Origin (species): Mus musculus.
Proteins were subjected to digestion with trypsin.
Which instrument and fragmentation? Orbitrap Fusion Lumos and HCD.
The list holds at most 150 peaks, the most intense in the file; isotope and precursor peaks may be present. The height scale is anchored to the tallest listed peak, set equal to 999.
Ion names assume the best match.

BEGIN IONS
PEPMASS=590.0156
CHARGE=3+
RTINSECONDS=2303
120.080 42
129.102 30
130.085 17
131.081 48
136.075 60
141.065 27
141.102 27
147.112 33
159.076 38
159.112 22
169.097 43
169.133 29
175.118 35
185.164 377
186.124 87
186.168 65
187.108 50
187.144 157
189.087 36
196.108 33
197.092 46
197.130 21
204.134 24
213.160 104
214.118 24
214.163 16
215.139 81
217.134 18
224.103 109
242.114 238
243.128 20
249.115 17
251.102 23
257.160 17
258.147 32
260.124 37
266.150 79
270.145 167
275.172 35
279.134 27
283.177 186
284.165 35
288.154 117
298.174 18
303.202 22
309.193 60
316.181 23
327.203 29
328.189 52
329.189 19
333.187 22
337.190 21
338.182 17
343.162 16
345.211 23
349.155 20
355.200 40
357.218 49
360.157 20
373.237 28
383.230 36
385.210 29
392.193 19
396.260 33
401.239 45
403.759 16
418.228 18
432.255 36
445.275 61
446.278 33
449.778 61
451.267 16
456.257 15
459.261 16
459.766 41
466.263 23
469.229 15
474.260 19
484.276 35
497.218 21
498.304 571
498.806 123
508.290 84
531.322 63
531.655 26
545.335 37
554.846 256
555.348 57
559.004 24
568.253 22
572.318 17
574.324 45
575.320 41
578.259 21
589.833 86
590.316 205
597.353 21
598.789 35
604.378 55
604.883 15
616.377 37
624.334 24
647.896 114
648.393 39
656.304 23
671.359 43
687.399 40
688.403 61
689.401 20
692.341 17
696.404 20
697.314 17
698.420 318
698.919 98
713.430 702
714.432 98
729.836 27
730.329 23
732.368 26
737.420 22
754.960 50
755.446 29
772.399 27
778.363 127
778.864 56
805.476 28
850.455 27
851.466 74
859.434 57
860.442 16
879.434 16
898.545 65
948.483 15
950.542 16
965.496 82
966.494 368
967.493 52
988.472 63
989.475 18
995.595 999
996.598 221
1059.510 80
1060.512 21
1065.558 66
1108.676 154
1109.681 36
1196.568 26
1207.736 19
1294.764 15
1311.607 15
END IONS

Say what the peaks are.
175.118 y1 +R, 333.187 y3 +AS, 432.255 y4 +V, 545.335 y5 +L, 616.377 y6 +A, 713.430 y7 +P, 357.218 y7++, 898.545 y8 +K(cam), 449.778 y8++, 995.595 y9 +P, 498.304 y9++, 1108.676 y10 +L, 554.846 y10++, 1207.736 y11 +V, 604.378 y11++, 1294.764 y12 +S, 647.896 y12++, 698.420 y13++ +T, 754.960 y14++ +I, 805.476 y15++ +T, 159.076 b2 +GT, 260.124 b3 +T, 474.260 b5 +IT, 696.404 y7-NH3, 141.065 b2-H2O, 242.114 b3-H2O, 355.200 b4-H2O, 131.081 a2, 141.102 internal PA-CO, 159.112 internal SV-CO, 169.097 internal PA, 185.164 internal VL-CO, 187.108 internal SV, 187.144 internal TI-CO, 189.087 internal TS, 197.130 internal TI-H2O, 213.160 internal VL, 215.139 internal TI, 270.145 internal TSV-H2O, 283.177 internal PK(cam), 288.154 internal TSV, 396.260 internal LPK(cam), 401.239 internal ITSV, 451.267 internal PK(cam)PA, 186.168 internal VL-CO isotope, 214.163 internal VL isotope, 498.806 y9++ isotope, 555.348 y10++ isotope, 604.883 y11++ isotope, 648.393 y12++ isotope, 698.919 y13++ isotope, 714.432 y7 isotope, 996.598 y9 isotope, 1109.681 y10 isotope

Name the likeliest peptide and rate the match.
- GTTITSVLPK(cam)PALVASR (90%)